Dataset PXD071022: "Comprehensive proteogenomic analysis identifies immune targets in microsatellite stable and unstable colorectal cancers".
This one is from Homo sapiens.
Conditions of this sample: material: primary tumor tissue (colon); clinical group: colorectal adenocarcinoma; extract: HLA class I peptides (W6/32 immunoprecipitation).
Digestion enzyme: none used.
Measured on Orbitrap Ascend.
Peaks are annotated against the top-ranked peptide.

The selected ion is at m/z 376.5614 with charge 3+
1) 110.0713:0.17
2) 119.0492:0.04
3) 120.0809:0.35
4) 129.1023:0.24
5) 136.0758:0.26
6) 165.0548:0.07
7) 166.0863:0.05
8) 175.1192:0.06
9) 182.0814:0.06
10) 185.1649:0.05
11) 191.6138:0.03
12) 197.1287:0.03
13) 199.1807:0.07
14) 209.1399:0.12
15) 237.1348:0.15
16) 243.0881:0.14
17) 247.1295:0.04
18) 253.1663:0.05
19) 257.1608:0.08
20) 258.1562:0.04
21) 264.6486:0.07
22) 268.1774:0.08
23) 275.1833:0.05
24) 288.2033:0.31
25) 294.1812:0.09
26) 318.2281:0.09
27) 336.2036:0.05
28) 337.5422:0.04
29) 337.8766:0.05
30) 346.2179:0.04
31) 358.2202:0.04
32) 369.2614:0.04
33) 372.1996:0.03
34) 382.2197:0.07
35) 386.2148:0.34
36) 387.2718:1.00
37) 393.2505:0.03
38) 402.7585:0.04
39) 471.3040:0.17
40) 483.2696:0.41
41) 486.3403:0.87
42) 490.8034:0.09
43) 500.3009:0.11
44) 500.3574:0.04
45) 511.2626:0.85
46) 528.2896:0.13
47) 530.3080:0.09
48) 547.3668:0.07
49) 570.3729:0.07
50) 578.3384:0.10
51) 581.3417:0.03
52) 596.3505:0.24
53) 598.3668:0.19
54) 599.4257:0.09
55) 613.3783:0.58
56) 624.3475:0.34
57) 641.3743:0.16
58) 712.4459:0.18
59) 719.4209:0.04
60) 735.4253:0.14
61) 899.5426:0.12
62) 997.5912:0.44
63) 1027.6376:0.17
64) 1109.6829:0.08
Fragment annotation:
* 166.0863 = y1 +F
* 294.1812 = y2 +K
* 393.2505 = y3 +V
* 197.1287 = y3²⁺
* 530.3080 = y4 +H
* 258.1562 = b2 +RT
* 386.2148 = b3 +Q
* 598.3668 = b5 +IV
* 735.4253 = b6 +H
* 581.3417 = b5-NH3
* 358.2202 = a3
* 570.3729 = a5
* 110.0713 = immonium H
* 120.0809 = immonium F
Leading candidate: RTQIVHVKF (firm)
Molecular formula: C52H86N16O12
Precursor mass error: +1.1 ppm
Share of listed intensity explained: 16%
Bonds covered: 6 of 8
Source protein: Protein sel-1 homolog 3 (SEL1L3, Q68CR1)
Location: 142-150
Observed mass: 1126.662 Da
Order taken from the database: R1-T2, I4-V5
Likely interfering peptide: KRNELVIRV, 3+, precursor 376.24. Ions: y3 387.2718, y4 486.3403, b4 528.2896, y5 599.4257, b5 641.3743